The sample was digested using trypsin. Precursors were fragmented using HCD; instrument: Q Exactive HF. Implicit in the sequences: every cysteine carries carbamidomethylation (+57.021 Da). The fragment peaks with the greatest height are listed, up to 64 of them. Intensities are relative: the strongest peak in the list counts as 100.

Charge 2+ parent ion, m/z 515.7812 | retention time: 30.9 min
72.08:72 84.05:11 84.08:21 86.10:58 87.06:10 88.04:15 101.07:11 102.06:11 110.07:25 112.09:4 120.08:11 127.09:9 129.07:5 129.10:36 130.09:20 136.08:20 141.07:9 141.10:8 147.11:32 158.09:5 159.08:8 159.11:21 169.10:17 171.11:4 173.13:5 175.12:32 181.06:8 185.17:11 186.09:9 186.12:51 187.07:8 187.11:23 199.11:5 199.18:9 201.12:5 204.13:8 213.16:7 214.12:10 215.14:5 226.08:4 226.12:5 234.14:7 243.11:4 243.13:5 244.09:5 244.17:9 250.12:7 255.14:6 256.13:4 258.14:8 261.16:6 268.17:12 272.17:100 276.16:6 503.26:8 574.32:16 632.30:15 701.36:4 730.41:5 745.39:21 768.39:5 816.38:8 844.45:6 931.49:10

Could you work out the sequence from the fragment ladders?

The neutral mass of the precursor (m/z 515.7812, 2+) is 1029.548 Da.

With water plus a proton (19.018) as the starting point, the y ladder from the C-terminus reads:
y1 147.11: +128.09 = K
y2 261.16: +114.05 = N
y4 503.26: +242.10 = maybe N + Q; order not shown
y5 632.30: +129.04 = E
y6 745.39: +113.09 = L/I
y7 844.45: +99.06 = V
y8 931.49: +87.04 = S
From the last y ion up to MH+: 99.07 = V

The steps fix VSVLE<gap 242.10>NK, where a mass stands for residues that they leave open. Any L could be I.

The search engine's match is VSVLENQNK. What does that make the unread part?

- NQ: calculated 242.102, observed 242.10
Peptide mass: 1029.545 Da (calculated).

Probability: 99%
What each peak is: V immonium (72.08) | L/I immonium (86.10) | y1-H2O (129.10) | y1 (147.11) | b2 (187.11) | K-NH3 immonium (84.08) | a2 (159.11) | y6 (745.39) | y1-NH3 (130.09) | b2-H2O (169.10) | y5 (632.30) | b3-H2O (268.17) | E-H2O immonium (84.05) | E immonium (102.06) | Q immonium (101.07) | y8 (931.49) | N immonium (87.06) | y4 (503.26) | y2 (261.16) | y7 (844.45)